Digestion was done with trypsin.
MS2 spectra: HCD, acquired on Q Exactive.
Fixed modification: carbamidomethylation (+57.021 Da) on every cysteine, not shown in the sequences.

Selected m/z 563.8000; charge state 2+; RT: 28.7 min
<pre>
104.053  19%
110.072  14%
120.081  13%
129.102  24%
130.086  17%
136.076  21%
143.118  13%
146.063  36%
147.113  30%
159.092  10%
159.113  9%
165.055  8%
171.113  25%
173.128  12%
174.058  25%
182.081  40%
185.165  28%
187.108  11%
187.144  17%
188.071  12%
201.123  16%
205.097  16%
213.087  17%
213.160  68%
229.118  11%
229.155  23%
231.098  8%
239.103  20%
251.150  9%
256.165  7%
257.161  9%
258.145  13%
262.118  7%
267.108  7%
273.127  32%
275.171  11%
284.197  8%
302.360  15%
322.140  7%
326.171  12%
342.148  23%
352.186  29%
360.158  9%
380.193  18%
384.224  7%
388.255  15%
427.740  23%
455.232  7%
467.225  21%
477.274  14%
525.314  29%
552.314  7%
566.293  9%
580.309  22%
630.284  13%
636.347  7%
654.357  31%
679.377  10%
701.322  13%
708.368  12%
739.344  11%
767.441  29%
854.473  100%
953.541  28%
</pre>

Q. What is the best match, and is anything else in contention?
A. [+42.0106]-MVSLEHIQK - 99%

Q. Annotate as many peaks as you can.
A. 854.473 y7, 146.063 a1, 273.127 b2, 654.357 y5, 147.113 y1, 525.314 y4, 767.441 y6, 953.541 y8, 174.058 b1, 129.102 y1-H2O, 427.740 y7 2+, 342.148 b3-H2O, 467.225 SLEH internal, 104.053 Imm-M, 380.193 LEH internal, 130.086 y1-NH3, 201.123 SL internal, 388.255 y3, 110.072 Imm-H, 477.274 y8 2+, 258.145 y2-NH3, 173.128 SL-CO internal, 275.171 y2, 739.344 b6, 187.108 VS internal, 360.158 b3, 257.161 y2-H2O, 251.150 HI internal, 159.113 VS-CO internal, 636.347 y5-H2O, 384.224 y6 2+, 455.232 b4-H2O, 267.108 EH internal

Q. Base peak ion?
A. m/z 854.473 is y7: the last 7 residues (SLEHIQK), charge 1+.